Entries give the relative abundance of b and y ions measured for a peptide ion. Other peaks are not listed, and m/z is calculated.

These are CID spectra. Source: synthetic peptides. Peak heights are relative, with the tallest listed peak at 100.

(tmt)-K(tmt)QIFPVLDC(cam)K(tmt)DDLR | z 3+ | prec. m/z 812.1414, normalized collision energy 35
  1074.11|100 = b12++
  780.45|20 = b9++
  1016.60|18 = b11++
  288.20|17 = y2
  518.26|9 = y4
  1399.87|9 = b8
  1130.65|8 = b13++
  730.39|7 = y10++
  803.93|7 = y11++
  975.64|6 = b4
  586.38|5 = b6++
  700.44|5 = b8++
  488.32|4 = b4++
  587.43|4 = b1
  715.49|4 = b2
  403.23|3 = y3
  414.79|3 = b3++
  828.57|3 = b3
  1459.78|3 = y10
  358.25|2 = b2++
  681.87|2 = y9++
  1035.55|2 = y6
  1150.57|2 = y7
  536.85|1 = b5++
  642.93|1 = b7++
  924.50|1 = y13++
  959.08|1 = b10++
  1171.76|1 = b6
  1263.66|1 = y8
  1284.84|1 = b7

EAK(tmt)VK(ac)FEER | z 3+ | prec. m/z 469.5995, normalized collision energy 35
  580.27|100 = y4
  414.26|33 = b5++
  750.38|22 = y5
  425.23|20 = y6++
  433.20|19 = y3
  657.41|19 = b4
  375.69|17 = y5++
  304.16|14 = y2
  558.34|12 = b3
  639.37|12 = y8++
  603.86|10 = y7++
  290.64|7 = y4++
  552.32|6 = b7++
  487.80|5 = b6++
  175.12|4 = y1
  329.21|4 = b4++
  616.84|4 = b8++
  849.45|2 = y6
  201.09|1 = b2

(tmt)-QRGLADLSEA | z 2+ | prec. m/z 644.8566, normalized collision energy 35
  435.75|100 = b6++
  600.33|30 = b9++
  535.81|24 = b8++
  492.30|13 = b7++
  870.50|9 = b6
  983.58|5 = b7
  1070.62|4 = b8
  514.33|3 = b2
  755.47|3 = b5
  684.44|2 = b4
  931.48|2 = y9
  571.35|1 = b3

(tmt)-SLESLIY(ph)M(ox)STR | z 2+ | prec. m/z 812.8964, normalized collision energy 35
  559.33|100 = b3
  872.53|82 = b6
  1066.46|80 = y8
  759.45|57 = b5
  753.26|36 = y5
  646.36|33 = b4
  430.29|32 = b2
  317.20|25 = b1
  1115.56|24 = b7
  866.35|19 = y6
  979.43|19 = y7
  1308.59|15 = y10
  1262.59|14 = b8
  1195.51|13 = y9
  510.23|9 = y4
  363.20|8 = y3
  1450.67|7 = b10
  276.17|5 = y2
  377.14|3 = y5++
  490.22|2 = y7++
  598.26|1 = y9++
  1349.63|1 = b9

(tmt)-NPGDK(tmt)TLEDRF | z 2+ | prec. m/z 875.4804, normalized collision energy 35
  613.31|100 = b4
  1137.65|97 = y7
  703.88|52 = y10++
  792.94|49 = b10++
  1428.77|43 = b9
  714.89|33 = b9++
  569.33|31 = y7++
  344.21|26 = b1
  1406.75|26 = y10
  1313.75|22 = b8
  322.19|21 = y2
  437.21|18 = y3
  626.84|12 = y8++
  780.39|8 = y6
  970.57|8 = b5
  498.29|6 = b3
  657.38|6 = b8++
  1184.70|6 = b7
  566.26|4 = y4
  1071.62|4 = b6
  485.79|3 = b5++
  592.86|3 = b7++
  1309.69|3 = y9
  441.27|2 = b2
  536.31|2 = b6++
  679.34|2 = y5
  1252.67|2 = y8